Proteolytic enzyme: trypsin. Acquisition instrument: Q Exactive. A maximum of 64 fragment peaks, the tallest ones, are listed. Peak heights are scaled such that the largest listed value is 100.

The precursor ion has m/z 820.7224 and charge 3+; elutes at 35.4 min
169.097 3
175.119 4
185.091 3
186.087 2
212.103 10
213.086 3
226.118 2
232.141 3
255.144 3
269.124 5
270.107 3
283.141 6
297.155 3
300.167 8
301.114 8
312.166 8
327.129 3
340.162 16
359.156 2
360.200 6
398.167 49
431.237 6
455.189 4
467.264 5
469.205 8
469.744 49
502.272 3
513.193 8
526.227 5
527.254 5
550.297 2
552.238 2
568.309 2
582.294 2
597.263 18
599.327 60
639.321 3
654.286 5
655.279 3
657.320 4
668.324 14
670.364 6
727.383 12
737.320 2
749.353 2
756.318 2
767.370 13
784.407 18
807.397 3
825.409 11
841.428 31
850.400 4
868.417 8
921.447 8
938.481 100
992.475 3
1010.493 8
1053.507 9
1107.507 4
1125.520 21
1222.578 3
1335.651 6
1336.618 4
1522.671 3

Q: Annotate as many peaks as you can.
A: 175.119 y1 +R | 232.141 y2 +G | 360.200 y4 +GA | 431.237 y5 +A | 502.272 y6 +A | 599.327 y7 +P | 300.167 y7^2 | 670.364 y8 +A | 727.383 y9 +G | 784.407 y10 +G | 841.428 y11 +G | 938.481 y12 +P | 469.744 y12^2 | 1053.507 y13 +D | 527.254 y13^2 | 1335.651 y17 | 668.324 y17^2 | 186.087 b3 +AGG | 301.114 b4 +D | 398.167 b5 +P | 469.205 b6 +A | 526.227 b7 +G | 597.263 b8 +A | 654.286 b9 +G | 767.370 b10 +L | 868.417 b11 +T | 1010.493 b13 +AA | 1125.520 b14 +D | 1222.578 b15 +P | 1336.618 b17 +GG | 1522.671 b19 +AD | 749.353 b10-H2O | 850.400 b11-H2O | 921.447 b12-H2O | 992.475 b13-H2O | 1107.507 b14-H2O | 169.097 internal-PA | 185.091 internal-DP-CO | 212.103 internal-PGG | 213.086 internal-DP | 226.118 internal-PAG | 269.124 internal-PGGG | 270.107 internal-GDP | 283.141 internal-PGGA | 297.155 internal-PAGA | 327.129 internal-GGDP | 340.162 internal-PGGGA | 359.156 internal-TAAD | 467.264 internal-PAGAGL

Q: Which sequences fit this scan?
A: AGGDPAGAGLTAADPGGADPGGGAPAAGAGR [near certain]

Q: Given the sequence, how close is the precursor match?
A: The expected m/z is 820.7215, making the error +1.1 ppm.

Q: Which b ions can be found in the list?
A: b3, b4, b5, b6, b7, b8, b9, b10, b11, b13, b14, b15, b17 and b19.

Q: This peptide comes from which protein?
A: Riboflavin synthase (ribC, Q0RF93), residues 45 to 75.

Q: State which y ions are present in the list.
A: y1, y2, y4, y5, y6, y7, y8, y9, y10, y11, y12, y13 and y17.